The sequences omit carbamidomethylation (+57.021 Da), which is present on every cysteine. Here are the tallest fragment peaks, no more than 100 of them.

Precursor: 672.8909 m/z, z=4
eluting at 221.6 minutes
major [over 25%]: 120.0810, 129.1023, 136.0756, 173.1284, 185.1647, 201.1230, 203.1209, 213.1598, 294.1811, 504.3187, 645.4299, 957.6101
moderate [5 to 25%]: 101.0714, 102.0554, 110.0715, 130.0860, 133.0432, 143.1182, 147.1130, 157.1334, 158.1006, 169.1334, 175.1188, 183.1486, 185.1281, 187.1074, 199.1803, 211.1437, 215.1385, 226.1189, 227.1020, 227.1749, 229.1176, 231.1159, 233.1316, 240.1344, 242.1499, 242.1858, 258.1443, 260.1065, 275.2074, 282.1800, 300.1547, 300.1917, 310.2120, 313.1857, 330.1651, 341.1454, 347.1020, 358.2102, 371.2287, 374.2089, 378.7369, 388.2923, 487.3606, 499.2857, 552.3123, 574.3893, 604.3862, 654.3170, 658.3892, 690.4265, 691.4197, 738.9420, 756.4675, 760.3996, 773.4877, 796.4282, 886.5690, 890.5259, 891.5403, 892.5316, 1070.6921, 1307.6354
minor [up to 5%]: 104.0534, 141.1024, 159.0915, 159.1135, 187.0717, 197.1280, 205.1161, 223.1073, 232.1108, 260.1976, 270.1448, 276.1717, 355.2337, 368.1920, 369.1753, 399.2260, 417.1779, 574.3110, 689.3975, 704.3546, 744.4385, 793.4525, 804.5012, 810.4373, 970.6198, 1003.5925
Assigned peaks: y1 +K 147.1130, y2 +K 275.2074, y3 +I 388.2923, y4 +V 487.3606, y5 +S 574.3893, y6 +A 645.4299, y7 +Q 773.4877, y8 +L 886.5690, y9 +A 957.6101, y10 +I 1070.6921, b2 +VI 213.1598, b3 +S 300.1917, b13^2+ 760.3996, y1-H2O 129.1023, y1-NH3 130.0860, y7-NH3 756.4675, y7-NH3^2+ 378.7369, b3-H2O 282.1800, a2 185.1647, internal ASV-H2O 240.1344, internal ASV 258.1443, internal ALQ 313.1857, internal SLE 330.1651, internal GEC 347.1020, internal LEK 371.2287, Imm-Q 101.0714, Imm-E 102.0554, Imm-F 120.0810, Imm-C(cam) 133.0432
Potential peptides:
  VISLEKLKDFGECVIALQASVIKK [99%]
Molecular formula: C122H210N30O35S
Precursor error: +1.8 ppm
Intensity explained: 44%
Bond coverage: 13 of 23
Taxon: Homo sapiens
Observed mass: 2687.534 Da
Stretches of unproven order: V1-I2, L4-C13

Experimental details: Sample species: Homo sapiens. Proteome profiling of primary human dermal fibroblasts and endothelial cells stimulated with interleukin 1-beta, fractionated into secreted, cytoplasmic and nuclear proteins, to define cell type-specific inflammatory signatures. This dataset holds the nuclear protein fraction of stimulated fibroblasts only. Sample details: material: fibroblast cells; treatment: interleukin 1-beta; extract: nuclear protein fraction; method: data-dependent LC-MS/MS, Q Exactive, label-free. Digestion protease: trypsin. Acquired with HCD fragmentation.